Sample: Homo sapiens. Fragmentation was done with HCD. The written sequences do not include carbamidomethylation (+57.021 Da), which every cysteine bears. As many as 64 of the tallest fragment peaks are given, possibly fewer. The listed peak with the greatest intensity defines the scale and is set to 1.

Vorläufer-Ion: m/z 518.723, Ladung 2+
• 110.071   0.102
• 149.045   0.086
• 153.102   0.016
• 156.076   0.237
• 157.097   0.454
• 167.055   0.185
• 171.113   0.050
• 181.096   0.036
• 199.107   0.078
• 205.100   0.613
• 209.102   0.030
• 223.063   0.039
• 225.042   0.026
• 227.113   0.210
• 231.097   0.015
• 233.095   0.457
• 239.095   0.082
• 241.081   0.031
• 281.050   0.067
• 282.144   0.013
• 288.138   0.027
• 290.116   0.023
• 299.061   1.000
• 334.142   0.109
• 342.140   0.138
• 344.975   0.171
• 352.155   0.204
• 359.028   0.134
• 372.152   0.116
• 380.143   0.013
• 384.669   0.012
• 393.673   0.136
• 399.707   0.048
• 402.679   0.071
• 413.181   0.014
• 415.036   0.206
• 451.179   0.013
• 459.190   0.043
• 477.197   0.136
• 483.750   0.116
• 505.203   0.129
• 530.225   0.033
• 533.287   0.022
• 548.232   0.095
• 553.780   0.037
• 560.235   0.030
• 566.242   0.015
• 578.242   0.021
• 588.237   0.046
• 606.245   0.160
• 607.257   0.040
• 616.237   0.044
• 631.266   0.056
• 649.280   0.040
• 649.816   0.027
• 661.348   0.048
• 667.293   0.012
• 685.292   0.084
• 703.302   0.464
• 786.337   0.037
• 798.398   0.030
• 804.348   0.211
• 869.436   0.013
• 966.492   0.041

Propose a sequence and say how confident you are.
TMTPTYDAH
Est. probability: 0.99

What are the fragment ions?
156.076 [y1]; 227.113 [y2]; 342.140 [y3]; 505.203 [y4]; 606.245 [y5]; 703.302 [y6]; 352.155 [y6(2+)]; 804.348 [y7]; 402.679 [y7(2+)]; 233.095 [b2]; 334.142 [b3]; 209.102 [y2-H2O]; 588.237 [y5-H2O]; 685.292 [y6-H2O]; 786.337 [y7-H2O]; 393.673 [y7-H2O(2+)]; 459.190 [y8-H2O(2+)]; 413.181 [b4-H2O]; 205.100 [a2]; 171.113 [int. TP-CO]; 181.096 [int. TP-H2O]; 199.107 [int. TP]; 380.143 [int. TYD]; 451.179 [int. TYDA]; 477.197 [int. PTYD]; 548.232 [int. PTYDA]; 110.071 [H immonium]
Probably mixed in: EESSGTPAHQMNLR (3+), giving 533.287 [y4]; 661.348 [y5]; 798.398 [y6]; 869.436 [y7]; 966.492 [y8]